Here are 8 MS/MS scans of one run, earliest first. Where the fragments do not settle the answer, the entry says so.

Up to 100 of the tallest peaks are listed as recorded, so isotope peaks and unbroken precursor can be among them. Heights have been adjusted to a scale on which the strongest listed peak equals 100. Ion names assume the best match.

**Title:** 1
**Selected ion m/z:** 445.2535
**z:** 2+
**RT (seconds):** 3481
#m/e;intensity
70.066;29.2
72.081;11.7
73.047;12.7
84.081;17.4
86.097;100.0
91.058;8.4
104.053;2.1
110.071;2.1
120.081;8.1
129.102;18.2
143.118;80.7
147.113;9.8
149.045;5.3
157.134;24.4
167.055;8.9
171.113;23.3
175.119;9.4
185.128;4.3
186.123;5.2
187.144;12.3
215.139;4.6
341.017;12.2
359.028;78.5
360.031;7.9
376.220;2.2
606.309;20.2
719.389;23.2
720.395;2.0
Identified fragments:
147.113: y1 +K
376.220: y3 +TQ
606.309: y5 +TE
719.389: y6 +L
171.113: b2 +GI
129.102: y1-H2O
143.118: a2
187.144: internal LT-CO
215.139: internal LT
84.081: imm. K-NH3
86.097: imm. L/I
720.395: y6 iso1
Likeliest peptide: GILTETQK [moderate]

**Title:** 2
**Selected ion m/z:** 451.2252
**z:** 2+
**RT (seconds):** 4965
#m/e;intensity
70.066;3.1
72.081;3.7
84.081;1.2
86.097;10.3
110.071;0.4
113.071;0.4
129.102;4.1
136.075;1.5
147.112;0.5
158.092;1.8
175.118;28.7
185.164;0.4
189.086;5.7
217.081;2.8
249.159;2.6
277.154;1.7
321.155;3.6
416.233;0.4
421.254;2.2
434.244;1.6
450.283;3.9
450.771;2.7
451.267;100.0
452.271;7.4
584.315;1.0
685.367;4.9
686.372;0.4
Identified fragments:
175.118: y1 +R
421.254: y3 +FV
584.315: y4 +Y
685.367: y5 +T
217.081: b2 +SE
158.092: y1-NH3
189.086: a2
72.081: imm. V
136.075: imm. Y
686.372: y5 iso1
Likeliest peptide: SETYFVR [moderate]

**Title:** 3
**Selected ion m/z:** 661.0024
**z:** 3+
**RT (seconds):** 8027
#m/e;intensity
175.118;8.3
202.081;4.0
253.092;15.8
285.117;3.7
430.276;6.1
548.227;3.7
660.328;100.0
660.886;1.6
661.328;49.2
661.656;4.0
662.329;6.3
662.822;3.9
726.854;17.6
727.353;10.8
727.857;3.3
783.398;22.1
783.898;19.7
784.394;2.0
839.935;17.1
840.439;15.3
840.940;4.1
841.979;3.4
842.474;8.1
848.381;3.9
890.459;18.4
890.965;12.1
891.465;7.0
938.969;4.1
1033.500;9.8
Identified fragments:
175.118: y1 +R
662.822: y11++
726.854: y12++ +Q
783.398: y13++ +I
839.935: y14++ +L
890.459: y15++ +T
202.081: b2 +NS
285.117: b3-H2O
727.353: y12++ iso1
727.857: y12++ iso2
783.898: y13++ iso1
784.394: y13++ iso2
840.439: y14++ iso1
840.940: y14++ iso2
890.965: y15++ iso1
891.465: y15++ iso2
Likeliest peptide: NSTLIQTDRFALSETER [strong]

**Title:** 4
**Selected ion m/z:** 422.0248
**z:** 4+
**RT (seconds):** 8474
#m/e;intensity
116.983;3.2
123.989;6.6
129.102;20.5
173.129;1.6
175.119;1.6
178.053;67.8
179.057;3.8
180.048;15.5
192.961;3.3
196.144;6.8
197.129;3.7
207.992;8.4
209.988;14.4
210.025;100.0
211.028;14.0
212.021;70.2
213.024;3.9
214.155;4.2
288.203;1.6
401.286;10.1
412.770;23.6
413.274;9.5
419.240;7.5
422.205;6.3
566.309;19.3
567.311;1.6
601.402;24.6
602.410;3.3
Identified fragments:
175.119: y1 +R
288.203: y2 +L
401.286: y3 +L
197.129: b2-H2O
Likeliest peptide: TLFGALLVISVGILLR [very weak]

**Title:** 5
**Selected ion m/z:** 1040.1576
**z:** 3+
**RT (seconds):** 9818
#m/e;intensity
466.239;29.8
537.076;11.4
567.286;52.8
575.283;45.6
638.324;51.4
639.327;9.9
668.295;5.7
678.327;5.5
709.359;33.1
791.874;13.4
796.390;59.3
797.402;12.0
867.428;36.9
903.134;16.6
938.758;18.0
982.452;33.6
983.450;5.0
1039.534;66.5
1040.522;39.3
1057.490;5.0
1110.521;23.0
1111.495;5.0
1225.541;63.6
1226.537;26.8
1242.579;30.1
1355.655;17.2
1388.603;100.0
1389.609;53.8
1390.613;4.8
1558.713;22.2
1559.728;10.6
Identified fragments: none made
Likeliest peptide: no confident match

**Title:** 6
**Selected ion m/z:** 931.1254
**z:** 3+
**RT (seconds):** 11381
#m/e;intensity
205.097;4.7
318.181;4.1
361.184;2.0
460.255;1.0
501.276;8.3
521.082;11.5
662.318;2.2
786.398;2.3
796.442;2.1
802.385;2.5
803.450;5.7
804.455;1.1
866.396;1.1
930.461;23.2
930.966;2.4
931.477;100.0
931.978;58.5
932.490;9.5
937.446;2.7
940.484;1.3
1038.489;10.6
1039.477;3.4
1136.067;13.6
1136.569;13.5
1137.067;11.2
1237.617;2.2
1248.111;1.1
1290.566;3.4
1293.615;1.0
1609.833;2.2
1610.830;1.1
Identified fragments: none made
Likeliest peptide: no reliable match

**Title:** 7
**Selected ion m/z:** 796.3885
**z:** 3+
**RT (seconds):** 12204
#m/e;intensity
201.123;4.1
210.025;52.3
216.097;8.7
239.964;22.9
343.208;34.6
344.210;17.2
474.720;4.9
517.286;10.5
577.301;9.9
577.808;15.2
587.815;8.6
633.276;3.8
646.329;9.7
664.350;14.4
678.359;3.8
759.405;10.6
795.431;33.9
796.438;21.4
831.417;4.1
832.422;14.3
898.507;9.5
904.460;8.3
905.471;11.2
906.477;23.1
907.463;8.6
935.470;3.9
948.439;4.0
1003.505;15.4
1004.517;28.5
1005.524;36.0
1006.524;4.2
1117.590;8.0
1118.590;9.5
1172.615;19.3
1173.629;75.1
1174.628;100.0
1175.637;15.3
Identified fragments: none made
Likeliest peptide: not identified

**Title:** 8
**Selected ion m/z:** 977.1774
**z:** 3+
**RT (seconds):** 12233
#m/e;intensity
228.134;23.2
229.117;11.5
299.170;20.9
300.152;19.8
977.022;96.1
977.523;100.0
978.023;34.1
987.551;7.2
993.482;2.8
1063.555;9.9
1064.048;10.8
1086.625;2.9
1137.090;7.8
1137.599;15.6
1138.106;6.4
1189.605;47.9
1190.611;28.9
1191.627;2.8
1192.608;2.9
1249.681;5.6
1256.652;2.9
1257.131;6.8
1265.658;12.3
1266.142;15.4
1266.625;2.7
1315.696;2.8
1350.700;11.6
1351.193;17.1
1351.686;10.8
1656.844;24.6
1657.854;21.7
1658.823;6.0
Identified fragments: none made
Likeliest peptide: not identified

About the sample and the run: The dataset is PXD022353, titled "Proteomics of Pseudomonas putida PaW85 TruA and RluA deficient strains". The sample was taken from Pseudomonas putida KT2440. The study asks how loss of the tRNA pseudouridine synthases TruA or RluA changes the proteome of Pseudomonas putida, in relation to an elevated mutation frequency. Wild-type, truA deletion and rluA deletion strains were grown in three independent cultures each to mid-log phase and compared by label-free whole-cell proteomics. Sample details: strain: PaW85 (KT2440 isogenic); material: whole cells; genotype: truA deletion; medium: M9 glucose + casamino acids; time: mid-log phase. The sample was digested using trypsin. Recorded on LTQ Orbitrap XL.